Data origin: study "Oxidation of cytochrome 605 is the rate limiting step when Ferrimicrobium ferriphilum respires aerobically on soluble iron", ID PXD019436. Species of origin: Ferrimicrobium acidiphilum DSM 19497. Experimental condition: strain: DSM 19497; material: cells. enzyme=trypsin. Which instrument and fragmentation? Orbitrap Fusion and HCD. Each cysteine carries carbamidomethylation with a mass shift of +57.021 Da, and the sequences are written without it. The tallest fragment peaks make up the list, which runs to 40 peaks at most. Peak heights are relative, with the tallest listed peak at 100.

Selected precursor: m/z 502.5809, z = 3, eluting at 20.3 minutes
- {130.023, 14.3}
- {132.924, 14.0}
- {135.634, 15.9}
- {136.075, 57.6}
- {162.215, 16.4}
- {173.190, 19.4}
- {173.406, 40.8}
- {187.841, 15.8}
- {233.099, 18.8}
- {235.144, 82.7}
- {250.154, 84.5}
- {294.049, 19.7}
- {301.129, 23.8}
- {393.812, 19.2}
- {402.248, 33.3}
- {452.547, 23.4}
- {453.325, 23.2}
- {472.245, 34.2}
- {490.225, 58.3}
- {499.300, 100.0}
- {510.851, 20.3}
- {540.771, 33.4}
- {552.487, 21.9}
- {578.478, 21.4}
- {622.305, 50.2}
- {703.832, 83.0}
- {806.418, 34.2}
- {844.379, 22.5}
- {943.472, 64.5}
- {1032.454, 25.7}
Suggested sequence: VYYHHSGYPGGLR
Assignment confidence: secure
Competing matches: none close
Modified residues: none
Formula: C70H96N20O18
Monoisotopic mass: 1504.7211 Da
Precursor error: -0.2 ppm
Bonds covered: 8 of 12
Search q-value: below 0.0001
Protein: Large ribosomal subunit protein uL13 (rplM, A0A0D8FX70)
Residues: 73-85
Organism: Ferrimicrobium acidiphilum
Observed mass: 1504.721 Da
Order not fixed by the main ion series: S6-G7, G10-R13
Labelled peaks:
- y5, 499.300
- y5(2+), 250.154
- y12(2+), 703.832
- a2, 235.144
- y9, 943.472
- Imm-Y, 136.075
- y11(2+), 622.305
- y9(2+), 472.245
- y8, 806.418
- y10(2+), 540.771
- y4, 402.248
- YH internal, 301.129
- b7, 844.379